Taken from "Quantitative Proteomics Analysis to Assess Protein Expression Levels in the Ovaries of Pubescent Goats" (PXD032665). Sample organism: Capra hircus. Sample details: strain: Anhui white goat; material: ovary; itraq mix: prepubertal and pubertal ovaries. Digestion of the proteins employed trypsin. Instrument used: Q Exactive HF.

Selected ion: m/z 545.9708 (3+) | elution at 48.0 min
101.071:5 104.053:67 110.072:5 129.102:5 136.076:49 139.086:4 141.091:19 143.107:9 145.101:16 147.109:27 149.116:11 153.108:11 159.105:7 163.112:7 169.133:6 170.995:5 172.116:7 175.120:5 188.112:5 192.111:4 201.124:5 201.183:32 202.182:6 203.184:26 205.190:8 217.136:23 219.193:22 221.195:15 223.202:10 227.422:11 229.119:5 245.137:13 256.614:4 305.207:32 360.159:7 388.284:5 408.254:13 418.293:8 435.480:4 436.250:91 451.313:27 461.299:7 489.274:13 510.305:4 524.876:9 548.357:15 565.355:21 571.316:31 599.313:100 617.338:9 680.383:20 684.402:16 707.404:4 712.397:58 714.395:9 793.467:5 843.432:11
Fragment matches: y1+ = 451.31 | y2+ = 565.36 | y3+ = 680.38 | y4+ = 793.47 | b1+ = 436.25 | b2+ = 599.31 | b3+ = 712.40 | b4+ = 843.43 | a1+ = 408.25 | a2+ = 571.32 | a3+ = 684.40 | internal LD-CO = 201.12 | internal LD = 229.12 | internal MLD = 360.16 | immonium M = 104.05 | immonium Y = 136.08
Rank 1: [iTRAQ8plex]-MYLMLDNK[iTRAQ8plex]
Certainty: near certain
Molecular formula: C59[13C]14H122N16[15N]2O19S2
Theoretical neutral mass: 1634.8985 Da
Share of listed intensity explained: 54%
Cleavages seen: 7 of 7
Neutral mass: 1634.891 Da